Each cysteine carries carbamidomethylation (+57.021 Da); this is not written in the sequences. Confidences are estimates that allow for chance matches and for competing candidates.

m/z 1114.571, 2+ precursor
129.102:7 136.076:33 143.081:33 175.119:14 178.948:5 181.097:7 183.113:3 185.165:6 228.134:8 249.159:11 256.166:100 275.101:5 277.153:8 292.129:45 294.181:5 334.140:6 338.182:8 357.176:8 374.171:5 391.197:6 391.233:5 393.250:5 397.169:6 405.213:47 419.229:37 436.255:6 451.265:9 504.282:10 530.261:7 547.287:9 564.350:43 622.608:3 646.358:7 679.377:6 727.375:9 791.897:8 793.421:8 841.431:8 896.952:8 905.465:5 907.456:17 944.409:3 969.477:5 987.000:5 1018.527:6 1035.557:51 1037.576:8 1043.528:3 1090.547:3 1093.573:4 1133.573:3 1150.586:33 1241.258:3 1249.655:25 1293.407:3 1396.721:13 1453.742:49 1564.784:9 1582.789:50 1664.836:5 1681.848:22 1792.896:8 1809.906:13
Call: (carb)-VLYQVEGFVDKNNDLLYR
Confidence: 99%
Elemental formula: C101H154N26O31 | Calculated mass: 2227.1273 Da | Bond coverage: 17 of 17 | Protein's organism: Homo sapiens | Neutral mass: 2227.127 Da
Ions assigned: b2 256.166 | y8 1035.557 | y13 1582.789 | y12 1453.742 | LYQ internal 405.213 | YQ internal 292.129 | y4 564.350 | b3 419.229 | y9 1150.586 | b1 143.081 | Y immonium 136.076 | y10 1249.655 | y14 1681.848 | y7 907.456 | y1 175.119 | y15 1809.906 | y11 1396.721 | LY-CO internal 249.159 | LYQV internal 504.282 | b4 547.287 | y3 451.265 | y13-H2O 1564.784 | y12 2+ 727.375 | y13 2+ 791.897 | LY internal 277.153 | y2 338.182 | y6 793.421 | y15-NH3 2+ 896.952 | y15-NH3 1792.896 | y14 2+ 841.431 | QVE internal 357.176 | QV internal 228.134 | b5 646.358 | b4-NH3 530.261 | EGF internal 334.140 | y8-NH3 1018.527 | y5 679.377 | YQV internal 391.197 | y16 2+ 987.000 | y14-NH3 1664.836 | a3 391.233 | y15 2+ 905.465 | y17 2+ 1043.528

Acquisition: The sample is from Homo sapiens. Sample details: clinical group: histologically normal; time: fetal; material: ovary; extract: basic reversed-phase peptide fractionation; method: basic reversed-phase fractionation, LTQ Orbitrap Elite; fraction: 14. The proteins underwent trypsin digestion. The experiment used HCD for fragmentation.